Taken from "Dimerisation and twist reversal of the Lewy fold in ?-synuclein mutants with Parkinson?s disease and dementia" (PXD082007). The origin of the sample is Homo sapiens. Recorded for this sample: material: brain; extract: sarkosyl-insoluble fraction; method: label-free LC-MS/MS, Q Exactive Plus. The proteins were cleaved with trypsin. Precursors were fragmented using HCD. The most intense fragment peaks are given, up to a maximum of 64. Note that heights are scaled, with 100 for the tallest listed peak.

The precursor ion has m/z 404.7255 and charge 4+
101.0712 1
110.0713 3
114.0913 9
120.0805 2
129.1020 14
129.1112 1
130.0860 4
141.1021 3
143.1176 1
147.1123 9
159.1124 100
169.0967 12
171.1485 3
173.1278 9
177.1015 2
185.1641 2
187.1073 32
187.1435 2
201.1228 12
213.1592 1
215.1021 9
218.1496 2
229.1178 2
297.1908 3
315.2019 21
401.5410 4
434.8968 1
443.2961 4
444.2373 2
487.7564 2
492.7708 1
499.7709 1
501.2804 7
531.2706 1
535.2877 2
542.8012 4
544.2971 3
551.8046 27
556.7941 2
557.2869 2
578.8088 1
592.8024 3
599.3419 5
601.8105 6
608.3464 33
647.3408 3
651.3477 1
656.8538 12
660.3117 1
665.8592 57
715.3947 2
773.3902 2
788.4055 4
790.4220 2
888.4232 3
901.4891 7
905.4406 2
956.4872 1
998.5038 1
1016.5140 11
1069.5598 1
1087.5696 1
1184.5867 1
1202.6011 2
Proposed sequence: SVVDLTC(cam)RLEKPAK
Probability correct: 99%
Monoisotopic mass: 1614.8763 Da
Bond coverage: 9 of 13
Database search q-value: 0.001
Protein match: Glyceraldehyde-3-phosphate dehydrogenase (GAPDH, P04406)
Position in protein: 241-254
Organism: Homo sapiens
Termini: one end was not made by the enzyme
Explained peaks: 147.1123: y1; 218.1496: y2; 315.2019: y3; 443.2961: y4; 501.2804: y8(2+); 551.8046: y9(2+); 608.3464: y10(2+); 665.8592: y11(2+); 444.2373: y11(3+); 715.3947: y12(2+); 187.1073: b2; 651.3477: b11(2+); 129.1020: y1-H2O; 130.0860: y1-NH3; 201.1228: y2-NH3; 297.1908: y3-H2O; 492.7708: y8-NH3(2+); 542.8012: y9-H2O(2+); 599.3419: y10-H2O(2+); 656.8538: y11-H2O(2+); 169.0967: b2-H2O; 159.1124: a2; 215.1021: int. VD; 229.1178: int. DL; 531.2706: int. LTC(cam)R